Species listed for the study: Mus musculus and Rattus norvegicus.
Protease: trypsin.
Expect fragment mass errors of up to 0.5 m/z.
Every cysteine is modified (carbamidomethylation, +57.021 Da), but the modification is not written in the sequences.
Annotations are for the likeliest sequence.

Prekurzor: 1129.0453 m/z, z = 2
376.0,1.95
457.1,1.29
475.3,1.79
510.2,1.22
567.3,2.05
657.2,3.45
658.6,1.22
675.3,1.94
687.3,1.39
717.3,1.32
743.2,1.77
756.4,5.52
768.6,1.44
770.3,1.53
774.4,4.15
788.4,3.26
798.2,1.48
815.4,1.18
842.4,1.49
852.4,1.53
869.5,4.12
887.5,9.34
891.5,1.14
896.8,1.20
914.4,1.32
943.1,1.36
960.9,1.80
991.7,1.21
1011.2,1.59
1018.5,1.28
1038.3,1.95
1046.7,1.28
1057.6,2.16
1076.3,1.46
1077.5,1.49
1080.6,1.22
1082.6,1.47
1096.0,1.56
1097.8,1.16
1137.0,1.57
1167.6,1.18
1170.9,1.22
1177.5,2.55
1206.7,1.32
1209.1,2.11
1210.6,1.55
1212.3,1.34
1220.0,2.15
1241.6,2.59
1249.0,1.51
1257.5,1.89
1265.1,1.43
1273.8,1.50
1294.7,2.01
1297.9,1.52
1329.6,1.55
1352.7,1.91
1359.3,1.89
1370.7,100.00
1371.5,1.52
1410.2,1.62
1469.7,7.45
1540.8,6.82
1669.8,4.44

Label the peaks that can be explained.
ion	m/z
y4	567.3
y8	1057.6
y11 +PSE	1370.7
y12 +V	1469.7
y13 +A	1540.8
y14 +E	1669.8
b7	788.4
b8 +V	887.5
b8-18	869.5
y11 iso1	1371.5

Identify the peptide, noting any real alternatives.
ISCQVEAVPSEELTFSWFK (0.99)

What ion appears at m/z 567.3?
m/z 567.3 is due to y4, that is, the last 4 residues (SWFK), charge 1+.

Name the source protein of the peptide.
MAM domain-containing glycosylphosphatidylinositol anchor protein 2 (Mdga2, P60755, Mus musculus), residues 357 to 375 (shared; other genes: 2).